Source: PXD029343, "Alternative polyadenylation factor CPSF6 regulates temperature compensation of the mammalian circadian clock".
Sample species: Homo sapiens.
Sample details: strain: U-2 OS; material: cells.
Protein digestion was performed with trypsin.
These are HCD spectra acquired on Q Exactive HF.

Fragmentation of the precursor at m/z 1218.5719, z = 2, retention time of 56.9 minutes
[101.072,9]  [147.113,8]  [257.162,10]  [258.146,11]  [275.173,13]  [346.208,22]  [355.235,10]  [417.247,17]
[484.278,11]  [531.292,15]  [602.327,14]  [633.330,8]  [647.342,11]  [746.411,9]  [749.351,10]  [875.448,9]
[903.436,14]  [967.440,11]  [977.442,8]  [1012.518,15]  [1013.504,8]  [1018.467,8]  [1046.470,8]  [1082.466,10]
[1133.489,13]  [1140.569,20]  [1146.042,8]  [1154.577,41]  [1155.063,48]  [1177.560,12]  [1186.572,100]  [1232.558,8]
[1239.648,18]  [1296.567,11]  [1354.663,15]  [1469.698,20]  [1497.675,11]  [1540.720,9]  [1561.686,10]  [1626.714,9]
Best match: ILQEYVEHQVDDAM(+15.99)M(+15.99)ANAAQK - confident
Calculated monoisotopic mass: 2435.1097 Da
Intensity explained: 77%
Bond coverage: 18 of 20
Taxon: Homo sapiens
Measured neutral mass: 2435.129 Da
Annotation: 101.072 immonium Q | 147.113 y1 | 257.162 y2-H2O | 258.146 y2-NH3 | 275.173 y2 | 346.208 y3 | 355.235 b3 | 417.247 y4 | 484.278 b4 | 531.292 y5 | 602.327 y6 | 647.342 b5 | 746.411 b6 | 749.351 y7 | 875.448 b7 | 903.436 y9-CH4SO | 967.440 y9 | 1012.518 b8 | 1018.467 y10-CH4SO | 1082.466 y10 | 1133.489 y11-CH4SO | 1140.569 b9 | 1186.572 precursor-CH4SO++ | 1232.558 y12-CH4SO | 1239.648 b10 | 1296.567 y12 | 1354.663 b11 | 1469.698 b12 | 1497.675 y14-CH4SO | 1540.720 b13 | 1561.686 y14 | 1626.714 y15-CH4SO